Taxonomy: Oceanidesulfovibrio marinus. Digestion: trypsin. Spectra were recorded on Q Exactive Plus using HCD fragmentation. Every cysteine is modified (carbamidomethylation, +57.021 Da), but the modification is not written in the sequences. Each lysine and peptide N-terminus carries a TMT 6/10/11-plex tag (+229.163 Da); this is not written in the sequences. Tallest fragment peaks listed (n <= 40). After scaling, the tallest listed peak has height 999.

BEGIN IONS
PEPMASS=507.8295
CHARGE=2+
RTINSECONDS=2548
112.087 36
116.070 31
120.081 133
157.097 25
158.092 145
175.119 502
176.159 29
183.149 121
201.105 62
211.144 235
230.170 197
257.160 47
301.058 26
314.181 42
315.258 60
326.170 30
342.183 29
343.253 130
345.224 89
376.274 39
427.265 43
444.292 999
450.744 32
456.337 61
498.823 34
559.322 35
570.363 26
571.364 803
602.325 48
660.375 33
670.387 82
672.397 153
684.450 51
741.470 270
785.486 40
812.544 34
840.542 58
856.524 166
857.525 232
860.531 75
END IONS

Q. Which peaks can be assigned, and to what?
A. immonium R-NH3 at 112.087; internal GV at 157.097; y1-NH3 at 158.092; y1 at 175.119; tag ion at 230.170; y2-NH3 at 257.160; y3-NH3 at 314.181; a1 at 315.258; b1 at 343.253; y4-NH3 at 427.265; y4 at 444.292; b2 at 456.337; precursor-H2O++ at 498.823; y5 at 559.322; b3 at 571.364; y6 at 672.397; b4 at 684.450; b5 at 741.470; a6 at 812.544; b6 at 840.542

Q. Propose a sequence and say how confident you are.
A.
#1 LLDLGVR	99%

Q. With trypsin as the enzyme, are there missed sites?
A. Count: 0.

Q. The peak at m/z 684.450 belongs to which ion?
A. m/z 684.450: b4, the first 4 residues (LLDL), charge 1+.

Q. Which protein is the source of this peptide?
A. Glycosyltransferase (E8L03_03010, A0ABX6ND20), residues 154 to 160 (not unique: other genes encoding it, 1).

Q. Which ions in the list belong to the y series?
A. y1, y4, y5 and y6.